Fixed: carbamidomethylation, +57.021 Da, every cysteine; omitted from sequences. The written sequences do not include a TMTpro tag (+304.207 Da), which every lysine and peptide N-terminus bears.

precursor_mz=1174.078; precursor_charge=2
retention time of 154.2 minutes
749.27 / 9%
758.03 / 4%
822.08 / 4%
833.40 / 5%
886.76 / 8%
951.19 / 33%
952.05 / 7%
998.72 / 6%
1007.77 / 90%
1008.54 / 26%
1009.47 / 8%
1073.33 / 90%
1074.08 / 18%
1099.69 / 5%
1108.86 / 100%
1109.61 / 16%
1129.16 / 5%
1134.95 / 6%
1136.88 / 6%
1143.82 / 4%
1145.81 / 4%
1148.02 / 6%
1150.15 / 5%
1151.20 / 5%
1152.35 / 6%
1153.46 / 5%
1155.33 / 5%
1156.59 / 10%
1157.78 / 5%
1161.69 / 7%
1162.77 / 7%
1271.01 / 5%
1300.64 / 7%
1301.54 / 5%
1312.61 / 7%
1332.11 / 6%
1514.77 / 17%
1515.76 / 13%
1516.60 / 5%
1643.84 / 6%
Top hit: SDLEMQYETLQEELMAL, probability 0.90
PTMs: only the fixed ones
Elemental formula: C95[13C]7H164N20[15N]2O36S2
Calculated mass: 2346.1296 Da
Bond coverage: 3 of 16
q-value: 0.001
Specificity: one end was not made by the enzyme
Assignments:
749.27: b4
833.40: y7
1300.64: b8
1301.54: b8 iso1
1514.77: b10
1515.76: b10 iso1

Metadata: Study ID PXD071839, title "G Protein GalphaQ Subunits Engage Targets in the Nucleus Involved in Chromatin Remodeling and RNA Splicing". This sample is of Homo sapiens origin. Conditions of this sample: strain: HEK293A; material: cells; extract: streptavidin pulldown of biotinylated proteins; multiplexed conditions: Galphaq(Q209L)-TurboID, Galphaq(wild type)-TurboID, TurboID-CaaX control. Digested with trypsin. Peptides were fragmented with CID and the spectra were recorded on Orbitrap Fusion. Low-resolution MS/MS; allow 0.5 m/z on fragment masses.